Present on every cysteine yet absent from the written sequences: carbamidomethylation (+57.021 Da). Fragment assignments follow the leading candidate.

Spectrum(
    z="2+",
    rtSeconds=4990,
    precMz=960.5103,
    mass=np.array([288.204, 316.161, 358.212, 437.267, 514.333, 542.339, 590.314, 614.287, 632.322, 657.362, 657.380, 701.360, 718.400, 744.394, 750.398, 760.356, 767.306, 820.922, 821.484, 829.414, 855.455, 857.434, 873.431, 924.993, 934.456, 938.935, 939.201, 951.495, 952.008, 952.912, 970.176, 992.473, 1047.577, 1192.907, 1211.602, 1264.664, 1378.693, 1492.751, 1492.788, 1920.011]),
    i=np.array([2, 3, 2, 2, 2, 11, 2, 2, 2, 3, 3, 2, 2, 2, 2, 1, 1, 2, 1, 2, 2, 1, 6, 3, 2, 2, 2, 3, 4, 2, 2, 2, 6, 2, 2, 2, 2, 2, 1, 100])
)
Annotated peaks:
288.204 y2
1047.577 y9
632.322 y11²⁺
1378.693 y12
924.993 y16²⁺
542.339 b5
657.362 b6
873.431 b8
951.495 prec-H2O²⁺
952.008 prec-NH3²⁺
1920.011 prec
358.212 internal PLF
Best candidate: APLFIDDTPSLSIFDLR 90%
Elemental formula: C89H138N20O27; Error: +1.1 ppm; Bond coverage: 5 of 16; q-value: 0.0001; Observed mass: 1919.006 Da

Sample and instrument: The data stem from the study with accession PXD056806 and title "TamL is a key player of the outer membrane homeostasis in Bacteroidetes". Species of origin: Flavobacterium johnsoniae. Sample details: medium: CYE medium. Proteins were proteolysed with trypsin. Instrument of acquisition: timsTOF Pro.